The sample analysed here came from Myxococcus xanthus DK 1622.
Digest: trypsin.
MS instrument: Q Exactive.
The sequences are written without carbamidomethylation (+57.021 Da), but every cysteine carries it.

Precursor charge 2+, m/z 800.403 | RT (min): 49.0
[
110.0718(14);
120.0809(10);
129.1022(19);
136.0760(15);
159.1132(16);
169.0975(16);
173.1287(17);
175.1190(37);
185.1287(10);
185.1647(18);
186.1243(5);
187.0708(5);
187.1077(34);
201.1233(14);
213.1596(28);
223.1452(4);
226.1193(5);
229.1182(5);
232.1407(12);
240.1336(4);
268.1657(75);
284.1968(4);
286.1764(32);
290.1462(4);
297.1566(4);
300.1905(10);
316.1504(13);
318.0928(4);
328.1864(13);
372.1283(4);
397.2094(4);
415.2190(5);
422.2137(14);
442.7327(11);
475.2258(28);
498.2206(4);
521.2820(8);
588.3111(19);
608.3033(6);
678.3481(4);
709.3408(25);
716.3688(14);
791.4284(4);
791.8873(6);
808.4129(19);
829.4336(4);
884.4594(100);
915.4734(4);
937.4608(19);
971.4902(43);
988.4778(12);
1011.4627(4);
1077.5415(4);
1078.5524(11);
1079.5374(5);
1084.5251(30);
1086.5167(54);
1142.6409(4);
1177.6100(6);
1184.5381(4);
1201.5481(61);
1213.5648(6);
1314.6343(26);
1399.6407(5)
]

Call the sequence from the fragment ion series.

Neutral precursor mass: 1598.791 Da, from m/z 800.403 at charge 2+.

y ladder, read from the C-terminal end, beginning with water plus a proton (19.018):
y1 175.1190: +156.1012 = R
y2 290.1462: +115.0272 = D
y4 475.2258: +185.0796 = a gap that may be A + N, or G + Q (this step gives no order)
y5 588.3111: +113.0853 = L/I
y6 716.3688: +128.0577 = Q
y8 884.4594: +168.0906 = a gap that may be A + P (this step gives no order)
y9 971.4902: +87.0308 = S
y10 1086.5167: +115.0265 = perhaps D
y11 1201.5481: +115.0314 = D
y12 1314.6343: +113.0862 = L/I
From the last y ion to the whole peptide (MH+): 285.16 = a gap that may be V + W (this step gives no order)

From the N-terminus, the b series, with one proton (1.007) as its origin:
b2 187.1077: +186.1004 = a gap that may be S + V (this step gives no order)
b3 286.1764: +99.0687 = V

Sequence with mass gaps: <186.1004>VLD<115.0265>S<168.0906>QL<185.0796>DR. Mass does not tell L from I, so L stands for either.

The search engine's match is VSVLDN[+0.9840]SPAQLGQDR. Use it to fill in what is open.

186.1004: VS, 186.100 by calculation
115.0265: N[+0.9840], 115.027 by calculation
168.0906: PA, 168.090 by calculation
185.0796: GQ, 185.080 by calculation
The peptide's calculated mass is 1598.790 Da.

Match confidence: 99%
Fragment assignments: 159.1132 a2+; 169.0975 b2-H2O+; 175.1190 y1+; 185.1647 internal VL-CO; 187.1077 b2+; 201.1233 internal LD-CO; 213.1596 internal VL; 229.1182 internal LD; 268.1657 b3-H2O+; 286.1764 b3+; 290.1462 y2+; 297.1566 internal PAQ; 300.1905 internal SVL; 318.0928 internal DN[+0.9840]S; 328.1864 internal VLD; 415.2190 internal SVLD; 442.7327 y8++; 475.2258 y4+; 588.3111 y5+; 716.3688 y6+; 791.8873 p-NH3++; 884.4594 y8+; 971.4902 y9+; 1086.5167 y10+; 1201.5481 y11+; 1314.6343 y12+